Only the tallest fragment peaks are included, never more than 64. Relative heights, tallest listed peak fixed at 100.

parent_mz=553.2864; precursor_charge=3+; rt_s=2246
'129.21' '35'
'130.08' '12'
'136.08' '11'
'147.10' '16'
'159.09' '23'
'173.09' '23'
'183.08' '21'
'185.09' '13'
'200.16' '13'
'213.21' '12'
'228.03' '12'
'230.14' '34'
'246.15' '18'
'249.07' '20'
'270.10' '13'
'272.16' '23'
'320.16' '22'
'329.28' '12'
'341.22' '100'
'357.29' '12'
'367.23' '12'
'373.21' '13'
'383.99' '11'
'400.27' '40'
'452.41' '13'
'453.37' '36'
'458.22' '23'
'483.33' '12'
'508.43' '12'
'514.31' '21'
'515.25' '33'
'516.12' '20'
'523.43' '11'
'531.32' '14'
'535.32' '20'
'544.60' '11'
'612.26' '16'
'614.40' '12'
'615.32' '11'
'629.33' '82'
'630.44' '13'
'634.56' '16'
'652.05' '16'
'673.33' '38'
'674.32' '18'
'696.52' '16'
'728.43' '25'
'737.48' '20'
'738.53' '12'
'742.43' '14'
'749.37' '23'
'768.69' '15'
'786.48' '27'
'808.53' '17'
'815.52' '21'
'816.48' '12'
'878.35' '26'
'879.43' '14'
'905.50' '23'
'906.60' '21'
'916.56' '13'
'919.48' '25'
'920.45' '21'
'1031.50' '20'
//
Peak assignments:
147.10 → y1+ +K
246.15 → y2+ +V
458.22 → y4+ +PD
629.33 → y6+ +NG
728.43 → y7+ +V
815.52 → y8+ +S
916.56 → y9+ +T
1031.50 → y10+ +D
230.14 → b2+ +TQ
514.31 → b5+ +LNG
742.43 → b7+ +LD
129.21 → y1-H2O+
515.25 → y5+ or b10++
630.44 → y6+ isotope
816.48 → y8+ isotope
Suggested sequence: TQLNGLDTSVNGPDVK
Match confidence: secure, 99%
Modifications: none; Chemical formula: C69H116N20O27; Theoretical neutral mass: 1656.8319 Da; Error: +3.3 ppm; Explained intensity: 28%; Cleavages seen: 10 of 15; Precursor neutral mass: 1656.837 Da; Stretches of unproven order: T1-Q2, L3-G5, N11-G12, P13-D14

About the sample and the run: The origin of the sample is Arabidopsis thaliana. Recorded for this sample: treatment: CLE45 peptide; material: roots; dose: 20 nM; time: 3 h treatment; extract: anti-GFP immunoprecipitate, gel lane 15-250 kDa. Protease: trypsin. MS used: Orbitrap Fusion. Fragment masses are of low resolution, good to about 0.5 m/z.